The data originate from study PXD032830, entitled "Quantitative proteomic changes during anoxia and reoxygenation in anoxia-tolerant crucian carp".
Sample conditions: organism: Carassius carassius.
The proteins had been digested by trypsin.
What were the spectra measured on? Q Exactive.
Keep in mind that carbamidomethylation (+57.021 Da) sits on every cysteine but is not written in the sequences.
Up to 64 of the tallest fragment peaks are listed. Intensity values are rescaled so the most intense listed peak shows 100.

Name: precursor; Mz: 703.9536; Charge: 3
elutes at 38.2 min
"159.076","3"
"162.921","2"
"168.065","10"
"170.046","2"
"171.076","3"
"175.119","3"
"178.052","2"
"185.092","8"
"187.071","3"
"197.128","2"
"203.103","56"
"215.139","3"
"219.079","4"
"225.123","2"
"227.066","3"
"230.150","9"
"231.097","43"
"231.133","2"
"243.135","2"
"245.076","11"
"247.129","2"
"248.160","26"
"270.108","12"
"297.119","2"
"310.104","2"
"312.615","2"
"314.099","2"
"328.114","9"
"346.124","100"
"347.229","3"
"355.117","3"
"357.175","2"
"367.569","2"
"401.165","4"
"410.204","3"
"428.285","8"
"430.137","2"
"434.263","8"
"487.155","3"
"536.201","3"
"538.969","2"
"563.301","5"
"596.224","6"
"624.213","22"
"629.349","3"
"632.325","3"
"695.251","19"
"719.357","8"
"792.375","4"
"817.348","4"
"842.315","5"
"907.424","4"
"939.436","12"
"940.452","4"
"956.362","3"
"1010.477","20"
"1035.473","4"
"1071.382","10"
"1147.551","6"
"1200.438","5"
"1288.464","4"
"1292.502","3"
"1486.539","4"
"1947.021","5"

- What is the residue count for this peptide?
  19 residues.

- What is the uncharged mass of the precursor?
  Neutral mass: 2108.839 Da; formula: (m/z − 1.00728) × 3.

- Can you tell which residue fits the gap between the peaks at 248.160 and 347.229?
  Gap: 99.069 | Match: valine (V) | Residue mass: 99.068

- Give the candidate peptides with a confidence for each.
  TEDMPGDCGHAFNDESVTK (0.99)

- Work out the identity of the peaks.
  203.103 -> a2, 227.066 -> int ED-H2O, 230.150 -> y2-H2O, 231.097 -> b2, 231.133 -> y2-NH3, 245.076 -> int ED, 248.160 -> y2, 270.108 -> int PGD, 328.114 -> b3-H2O, 346.124 -> b3, 347.229 -> y3, 355.117 -> int CGH, 430.137 -> int PGDC, 434.263 -> y4, 563.301 -> y5, 792.375 -> y7, 817.348 -> y15(2+), 939.436 -> y8, 1010.477 -> y9, 1147.551 -> y10
Looks chimeric with: ELQGAGMSGDALEK (2+, m/z 703.33): 243.135 -> b2, 632.325 -> y6, 719.357 -> y7, 907.424 -> y9, 1035.473 -> y11